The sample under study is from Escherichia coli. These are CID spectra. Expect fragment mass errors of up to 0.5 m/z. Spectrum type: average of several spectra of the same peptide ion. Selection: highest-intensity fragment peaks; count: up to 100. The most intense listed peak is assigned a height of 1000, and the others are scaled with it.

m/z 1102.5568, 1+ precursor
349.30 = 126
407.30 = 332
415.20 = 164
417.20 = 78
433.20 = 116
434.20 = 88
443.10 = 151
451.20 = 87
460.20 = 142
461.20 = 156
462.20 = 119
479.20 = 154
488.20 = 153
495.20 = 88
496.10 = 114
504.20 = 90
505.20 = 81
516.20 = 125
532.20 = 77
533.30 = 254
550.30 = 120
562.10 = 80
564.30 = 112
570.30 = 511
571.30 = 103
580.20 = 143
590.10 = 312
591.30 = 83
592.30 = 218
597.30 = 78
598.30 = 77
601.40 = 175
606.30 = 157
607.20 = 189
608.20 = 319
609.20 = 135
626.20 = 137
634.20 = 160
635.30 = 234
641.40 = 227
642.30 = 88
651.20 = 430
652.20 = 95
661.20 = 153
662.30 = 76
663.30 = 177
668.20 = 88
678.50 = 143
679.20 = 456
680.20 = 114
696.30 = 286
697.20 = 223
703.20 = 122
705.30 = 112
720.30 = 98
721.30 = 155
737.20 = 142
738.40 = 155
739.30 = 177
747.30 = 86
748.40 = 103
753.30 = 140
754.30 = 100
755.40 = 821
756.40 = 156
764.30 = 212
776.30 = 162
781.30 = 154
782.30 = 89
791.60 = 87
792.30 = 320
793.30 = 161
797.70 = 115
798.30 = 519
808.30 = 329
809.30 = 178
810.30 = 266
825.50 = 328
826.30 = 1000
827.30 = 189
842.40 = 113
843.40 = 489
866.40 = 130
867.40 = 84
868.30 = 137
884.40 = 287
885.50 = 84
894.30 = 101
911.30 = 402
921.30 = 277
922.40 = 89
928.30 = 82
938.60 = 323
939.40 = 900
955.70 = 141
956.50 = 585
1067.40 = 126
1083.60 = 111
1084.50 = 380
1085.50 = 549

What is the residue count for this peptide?
9 residues in total.

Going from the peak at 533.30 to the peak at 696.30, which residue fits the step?
The peaks are 163.00 apart, matching tyrosine (Y) with residue mass 163.06.

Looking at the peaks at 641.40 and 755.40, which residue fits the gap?
They sit 114.00 apart, and that matches asparagine (N) (residue mass 114.04).

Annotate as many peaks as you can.
407.30 -> y3, 570.30 -> y4, 641.40 -> y5, 755.40 -> y6, 884.40 -> y7, 533.30 -> b5, 696.30 -> b6, 843.40 -> b7, 956.50 -> b8, 825.50 -> b7-H2O, 939.40 -> b8-NH3, 1084.50 -> precursor-H2O, 1085.50 -> precursor-NH3, 571.30 -> y4+i, 642.30 -> y5+i, 756.40 -> y6+i, 885.50 -> y7+i

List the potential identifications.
{"FAENAYFIK": "very high"}

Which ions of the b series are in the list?
b5, b6, b7 and b8.